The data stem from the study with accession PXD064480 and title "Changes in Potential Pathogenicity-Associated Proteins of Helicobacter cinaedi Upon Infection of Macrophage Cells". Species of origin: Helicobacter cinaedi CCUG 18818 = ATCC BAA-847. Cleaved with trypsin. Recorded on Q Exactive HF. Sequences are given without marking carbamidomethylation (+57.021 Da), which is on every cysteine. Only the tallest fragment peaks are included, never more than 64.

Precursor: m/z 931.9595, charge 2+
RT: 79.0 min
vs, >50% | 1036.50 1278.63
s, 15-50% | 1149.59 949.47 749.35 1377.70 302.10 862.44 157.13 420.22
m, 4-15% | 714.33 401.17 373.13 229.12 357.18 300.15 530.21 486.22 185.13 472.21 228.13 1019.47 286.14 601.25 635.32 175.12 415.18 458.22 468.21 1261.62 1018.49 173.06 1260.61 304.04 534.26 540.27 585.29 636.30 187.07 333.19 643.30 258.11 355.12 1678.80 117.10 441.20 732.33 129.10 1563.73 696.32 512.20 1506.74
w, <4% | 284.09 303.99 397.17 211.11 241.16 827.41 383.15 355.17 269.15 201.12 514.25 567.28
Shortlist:
1. ALN[+0.9840]GEVEISSINTNSSAR | 0.99
Modified residues: deamidation on N3; Formula: C75H127N23O32; Calculated mass: 1861.9017 Da; Precursor error: +1.4 ppm; Backbone bonds with an ion: 15 of 17; Source protein: YceI-like domain protein (HCBAA847_0086, A0AAI8QF86); Neutral mass: 1861.904 Da; Residues whose order the peaks leave open: A1-L2, S16-A17
Annotation:
- a2, 157.13
- internal-N[+0.9840]G, 173.06
- y1, 175.12
- b2, 185.13
- internal-GE, 187.07
- internal-IS, 201.12
- internal-IN, 228.13
- internal-LN[+0.9840], 229.12
- internal-N[+0.9840]GE-H2O, 284.09
- internal-LN[+0.9840]G, 286.14
- b3, 300.15
- internal-N[+0.9840]GE, 302.10
- y3, 333.19
- b4, 357.18
- internal-N[+0.9840]GEV, 401.17
- internal-LN[+0.9840]GE, 415.18
- y4, 420.22
- a5, 458.22
- b5-H2O, 468.21
- b5, 486.22
- y5, 534.26
- b6-H2O, 567.28
- b6, 585.29
- y6, 635.32
- b7-H2O, 696.32
- b7, 714.33
- y7-NH3, 732.33
- y7, 749.35
- b8, 827.41
- y8, 862.44
- y9, 949.47
- y10-H2O, 1018.49
- y10-NH3, 1019.47
- y10, 1036.50
- y11, 1149.59
- y12-H2O, 1260.61
- y12-H2O 13C, 1261.62
- y12, 1278.63
- y13, 1377.70
- y14, 1506.74
- y16, 1678.80